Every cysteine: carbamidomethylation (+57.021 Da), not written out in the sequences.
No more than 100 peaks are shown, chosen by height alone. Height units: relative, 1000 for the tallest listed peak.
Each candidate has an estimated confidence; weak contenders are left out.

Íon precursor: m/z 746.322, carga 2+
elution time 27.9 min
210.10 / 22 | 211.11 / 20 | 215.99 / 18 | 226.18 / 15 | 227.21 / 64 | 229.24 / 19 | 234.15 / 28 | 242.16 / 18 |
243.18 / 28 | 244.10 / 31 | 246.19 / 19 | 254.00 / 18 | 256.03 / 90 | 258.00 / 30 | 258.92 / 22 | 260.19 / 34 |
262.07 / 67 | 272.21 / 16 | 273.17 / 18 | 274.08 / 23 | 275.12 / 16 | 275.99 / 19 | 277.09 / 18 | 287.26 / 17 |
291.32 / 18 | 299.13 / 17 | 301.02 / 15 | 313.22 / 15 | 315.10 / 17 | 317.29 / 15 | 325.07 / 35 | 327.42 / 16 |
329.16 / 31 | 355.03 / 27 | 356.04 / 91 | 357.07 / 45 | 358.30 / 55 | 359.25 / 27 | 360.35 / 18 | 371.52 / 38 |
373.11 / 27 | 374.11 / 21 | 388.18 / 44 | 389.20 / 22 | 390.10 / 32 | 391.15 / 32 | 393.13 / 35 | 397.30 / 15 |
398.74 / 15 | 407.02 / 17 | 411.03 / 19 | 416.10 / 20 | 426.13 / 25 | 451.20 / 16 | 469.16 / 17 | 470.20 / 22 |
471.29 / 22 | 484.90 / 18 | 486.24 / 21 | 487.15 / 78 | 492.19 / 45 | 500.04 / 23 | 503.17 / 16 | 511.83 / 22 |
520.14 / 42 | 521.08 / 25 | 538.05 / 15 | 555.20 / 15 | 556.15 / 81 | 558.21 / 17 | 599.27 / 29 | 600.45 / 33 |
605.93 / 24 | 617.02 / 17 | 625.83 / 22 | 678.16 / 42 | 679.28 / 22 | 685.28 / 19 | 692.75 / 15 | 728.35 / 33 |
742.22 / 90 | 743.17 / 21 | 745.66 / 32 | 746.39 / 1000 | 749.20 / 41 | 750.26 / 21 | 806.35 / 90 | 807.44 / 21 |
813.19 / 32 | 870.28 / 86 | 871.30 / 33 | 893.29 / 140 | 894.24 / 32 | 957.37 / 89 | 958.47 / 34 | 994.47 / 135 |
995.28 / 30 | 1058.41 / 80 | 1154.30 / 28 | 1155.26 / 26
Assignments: 256.03: b3-H2O | 742.22: y5 | 957.37: y8 | 870.28: y7 | 556.15: y4 | 1058.41: y9 | 393.13: y3 | 958.47: y8 iso1 | 871.30: y7 iso1 | 274.08: b3 | 743.17: y5 iso1 | 416.10: b4-H2O
Assignment: ATTCTSGAWYM[+15.9949]AR
Confidence: 99%
Elemental formula: C62H94N18O21S2; Theoretical neutral mass: 1490.6282 Da; Share of listed intensity explained: 16%; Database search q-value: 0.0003; Protein: Urease subunit alpha (ureC, P77837); Residues: 170-182; Precursor neutral mass: 1490.629 Da; Residues whose order the peaks leave open: A1-T3, G7-A8, M11-R13

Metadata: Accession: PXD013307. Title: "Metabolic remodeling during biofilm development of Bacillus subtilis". Sample species: Bacillus subtilis subsp. subtilis NCIB 3610 = ATCC 6051 = DSM 10. The sample: strain: NCIB 3610; material: pellicle biofilm cells; time: 28 h. The protein sample was treated with trypsin for digestion. These are HCD spectra. Fragment masses are of low resolution, good to about 0.5 m/z.